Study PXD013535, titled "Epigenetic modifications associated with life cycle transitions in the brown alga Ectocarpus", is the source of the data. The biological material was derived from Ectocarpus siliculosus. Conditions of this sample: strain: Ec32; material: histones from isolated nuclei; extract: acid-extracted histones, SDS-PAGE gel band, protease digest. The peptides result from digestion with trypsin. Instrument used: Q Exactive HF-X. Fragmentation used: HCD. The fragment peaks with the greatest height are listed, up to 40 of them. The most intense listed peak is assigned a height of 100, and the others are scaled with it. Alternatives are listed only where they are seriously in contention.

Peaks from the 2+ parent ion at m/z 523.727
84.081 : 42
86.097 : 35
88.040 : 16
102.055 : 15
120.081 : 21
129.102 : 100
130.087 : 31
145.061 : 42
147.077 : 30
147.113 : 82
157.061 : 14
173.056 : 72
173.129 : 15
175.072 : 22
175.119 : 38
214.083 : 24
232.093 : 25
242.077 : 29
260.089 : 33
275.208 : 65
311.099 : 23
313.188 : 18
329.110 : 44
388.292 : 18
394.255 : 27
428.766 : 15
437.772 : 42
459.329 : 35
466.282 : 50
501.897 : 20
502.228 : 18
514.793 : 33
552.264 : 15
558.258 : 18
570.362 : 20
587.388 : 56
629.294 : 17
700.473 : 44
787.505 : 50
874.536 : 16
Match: SSDQAFM(diox)TK
How sure: 0.90
Modifications: dioxidation on M7
Calculated monoisotopic mass: 1045.4386 Da
Backbone bonds with an ion: 4 of 8
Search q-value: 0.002
Protein match: Extrinsic protein in photosystem II (Esi_0099_0089, D8LUC2)
Organism: Ectocarpus siliculosus
Peak assignments:
Imm-K-NH3 84.081
Imm-D 88.040
Imm-F 120.081
y1-H2O 129.102
y1-NH3 130.087
a2 147.077
y1 147.113
b2-H2O 157.061
b2 175.072
y4 558.258
y5 629.294